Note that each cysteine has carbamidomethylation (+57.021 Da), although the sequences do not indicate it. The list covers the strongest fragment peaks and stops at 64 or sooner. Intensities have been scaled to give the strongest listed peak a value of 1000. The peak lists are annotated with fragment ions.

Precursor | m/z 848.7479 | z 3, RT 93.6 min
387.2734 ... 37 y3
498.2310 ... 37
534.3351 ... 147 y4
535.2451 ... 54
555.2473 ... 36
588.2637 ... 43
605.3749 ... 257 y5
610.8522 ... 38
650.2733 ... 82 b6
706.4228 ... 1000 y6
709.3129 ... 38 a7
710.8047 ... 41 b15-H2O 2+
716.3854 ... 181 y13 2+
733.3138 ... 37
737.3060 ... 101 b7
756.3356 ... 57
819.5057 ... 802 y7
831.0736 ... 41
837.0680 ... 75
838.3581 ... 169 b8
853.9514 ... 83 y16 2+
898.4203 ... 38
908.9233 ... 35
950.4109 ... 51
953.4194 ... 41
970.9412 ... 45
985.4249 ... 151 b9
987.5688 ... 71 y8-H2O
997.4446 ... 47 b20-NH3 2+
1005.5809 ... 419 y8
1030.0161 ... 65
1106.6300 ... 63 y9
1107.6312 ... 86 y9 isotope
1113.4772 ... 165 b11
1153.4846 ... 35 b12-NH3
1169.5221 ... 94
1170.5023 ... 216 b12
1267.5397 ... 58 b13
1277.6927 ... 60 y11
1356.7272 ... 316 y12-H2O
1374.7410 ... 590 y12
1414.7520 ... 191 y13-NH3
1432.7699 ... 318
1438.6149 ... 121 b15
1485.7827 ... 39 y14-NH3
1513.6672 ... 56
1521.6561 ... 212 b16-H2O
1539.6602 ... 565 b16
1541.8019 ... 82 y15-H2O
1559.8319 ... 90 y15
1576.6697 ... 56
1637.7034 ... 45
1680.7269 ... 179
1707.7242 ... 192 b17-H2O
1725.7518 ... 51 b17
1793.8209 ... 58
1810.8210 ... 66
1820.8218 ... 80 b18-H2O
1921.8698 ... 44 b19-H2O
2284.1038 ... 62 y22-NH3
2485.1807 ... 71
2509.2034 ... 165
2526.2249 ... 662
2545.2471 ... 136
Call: DKDGAYSTFGAGPGNTWLTAFVLR
Estimated confidence: 0.99
PTMs: none; Matched intensity: 73%; Order not fixed by the main ion series: D1-Y6, G10-A11, G14-N15, V22-R24

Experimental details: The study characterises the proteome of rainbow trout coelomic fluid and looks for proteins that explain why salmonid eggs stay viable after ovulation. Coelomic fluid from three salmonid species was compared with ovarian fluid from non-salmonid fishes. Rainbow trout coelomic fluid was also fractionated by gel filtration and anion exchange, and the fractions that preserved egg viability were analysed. The protease used was trypsin. Instrument | timsTOF Pro.